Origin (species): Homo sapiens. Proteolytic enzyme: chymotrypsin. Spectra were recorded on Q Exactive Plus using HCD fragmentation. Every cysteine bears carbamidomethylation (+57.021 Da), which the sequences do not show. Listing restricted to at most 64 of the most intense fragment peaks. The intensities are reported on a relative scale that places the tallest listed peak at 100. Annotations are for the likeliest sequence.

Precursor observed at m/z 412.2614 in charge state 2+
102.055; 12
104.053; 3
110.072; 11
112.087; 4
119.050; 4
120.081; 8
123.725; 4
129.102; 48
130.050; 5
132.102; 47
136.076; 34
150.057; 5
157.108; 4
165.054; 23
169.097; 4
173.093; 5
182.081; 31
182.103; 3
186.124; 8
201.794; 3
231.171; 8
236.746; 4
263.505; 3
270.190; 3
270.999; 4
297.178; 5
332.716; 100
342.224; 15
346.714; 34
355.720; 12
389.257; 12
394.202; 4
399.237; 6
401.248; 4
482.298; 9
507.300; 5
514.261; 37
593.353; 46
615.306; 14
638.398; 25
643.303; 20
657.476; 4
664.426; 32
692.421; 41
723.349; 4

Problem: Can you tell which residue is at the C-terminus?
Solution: L/I (leucine or isoleucine).

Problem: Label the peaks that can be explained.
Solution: {"y1": 132.102, "b6": 593.353, "b7": 692.421, "b7++": 346.714, "a7": 664.426, "y6": 638.398, "b3": 342.224, "y5": 482.298, "b2": 186.124, "y2": 231.171, "b6++": 297.178, "immonium R-NH3": 112.087, "b2-NH3": 169.097}

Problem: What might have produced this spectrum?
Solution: GKRPPGVL [0.90]

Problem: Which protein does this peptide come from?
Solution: 2',3'-cyclic-nucleotide 3'-phosphodiesterase (CNP, P09543), residues 243 to 250.

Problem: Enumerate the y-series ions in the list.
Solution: y1, y2, y5 and y6.

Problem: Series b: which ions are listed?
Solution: b2, b3, b6 and b7.